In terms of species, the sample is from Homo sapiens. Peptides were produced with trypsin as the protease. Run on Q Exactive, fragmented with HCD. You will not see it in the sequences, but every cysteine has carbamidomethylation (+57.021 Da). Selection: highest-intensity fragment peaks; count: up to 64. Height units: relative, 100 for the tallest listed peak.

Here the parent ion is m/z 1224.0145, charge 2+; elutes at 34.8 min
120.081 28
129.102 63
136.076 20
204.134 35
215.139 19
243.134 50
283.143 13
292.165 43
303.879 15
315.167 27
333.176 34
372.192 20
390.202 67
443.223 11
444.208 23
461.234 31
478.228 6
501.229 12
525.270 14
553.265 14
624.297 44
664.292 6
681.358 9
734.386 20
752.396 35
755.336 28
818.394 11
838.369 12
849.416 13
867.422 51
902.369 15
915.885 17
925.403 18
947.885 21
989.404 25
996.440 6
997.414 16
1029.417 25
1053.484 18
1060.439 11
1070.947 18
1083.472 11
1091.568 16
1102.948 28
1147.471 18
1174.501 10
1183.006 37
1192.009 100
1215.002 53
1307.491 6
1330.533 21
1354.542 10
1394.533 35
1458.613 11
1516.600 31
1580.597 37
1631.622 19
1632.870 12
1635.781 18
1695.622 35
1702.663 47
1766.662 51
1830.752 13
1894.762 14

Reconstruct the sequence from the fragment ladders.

The uncharged mass of the precursor at m/z 1224.0145 (2+) is 2446.014 Da.

The y ladder begins at 19.018 (water plus a proton) and is read from the C-terminus:
y2 204.134: +185.116 = possibly G + K (order not shown)
y3 333.176: +129.042 = E
y4 461.234: +128.058 = Q
y5 624.297: +163.063 = Y
y6 755.336: +131.039 = M
y7 902.369: +147.033 = M(+15.99)
y8 989.404: +87.035 = S
y9 1060.439: +71.035 = A
y10 1147.471: +87.032 = S
y11 1307.491: +160.020 = C(+57.02)
y12 1394.533: +87.042 = S
y? 1580.597: +186.064 = possibly W, or A + D, or E + G (order not shown)
y? 1695.622: +115.025 = D
y? 1766.662: +71.040 = A
y? 1894.762: +128.100 = K
Final y -> MH+: 552.26 = an unread stretch

b ions, from the N-terminus, starting at a proton (1.007):
b2 243.134: +242.127 = possibly E + L/I, or K + N (order not shown)
b3 390.202: +147.068 = F
b4 553.265: +163.063 = Y
b5 681.358: +128.093 = K
b6 752.396: +71.038 = A
b7 867.422: +115.026 = D
b? 1053.484: +186.062 = possibly W, or A + D, or E + G (order not shown)
b? 1458.613: +405.129 = an unread stretch

So far the sequence reads [242.127]FYKAD[186.062]SCSASM[Oxidation]MYQE[185.116], with masses in place of the unread parts.

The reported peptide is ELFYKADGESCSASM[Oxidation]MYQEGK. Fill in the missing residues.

242.127: EL, 242.127 by calculation
186.062: GE, 186.064 by calculation
185.116: GK, 185.116 by calculation
The whole peptide comes to 2446.013 Da, against 2446.014 measured.

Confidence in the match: very likely
Assignments:
| m/z | ion |
|---|---|
| 1192.009 | prec-CH4SO(2+) |
| 390.202 | b3 |
| 129.102 | y1-H2O |
| 1215.002 | prec-H2O(2+) |
| 867.422 | b7 |
| 1766.662 | y16 |
| 243.134 | b2 |
| 1702.663 | y16-CH4SO |
| 624.297 | y5 |
| 292.165 | int(YK) |
| 1580.597 | y14 |
| 752.396 | b6 |
| 1394.533 | y12 |
| 1695.622 | y15 |
| 204.134 | y2 |
| 333.176 | y3 |
| 461.234 | y4 |
| 1516.600 | y14-CH4SO |
| 1102.948 | y19(2+) |
| 755.336 | y6 |
| 120.081 | immonium F |
| 315.167 | y3-H2O |
| 989.404 | y8 |
| 1029.417 | y18(2+) |
| 444.208 | y4-NH3 |
| 947.885 | y17(2+) |
| 1330.533 | y12-CH4SO |
| 136.076 | immonium Y |
| 372.192 | b3-H2O |
| 734.386 | b6-H2O |
| 1631.622 | y15-CH4SO |
| 215.139 | a2 |
| 925.403 | y8-CH4SO |
| 1070.947 | y19-CH4SO(2+) |
| 1053.484 | b9 |
| 1147.471 | y10 |
| 915.885 | y17-CH4SO(2+) |
| 997.414 | y18-CH4SO(2+) |
| 902.369 | y7 |
| 525.270 | a4 |
| 1894.762 | y17 |
| 553.265 | b4 |
| 1830.752 | y17-CH4SO |
| 849.416 | b7-H2O |
| 838.369 | y7-CH4SO |
| 1083.472 | y10-CH4SO |
| 1458.613 | b13 |
| 443.223 | y4-H2O |
| 1060.439 | y9 |
| 681.358 | b5 |
| 478.228 | int(YKAD) |
| 996.440 | y9-CH4SO |
| 1307.491 | y11 |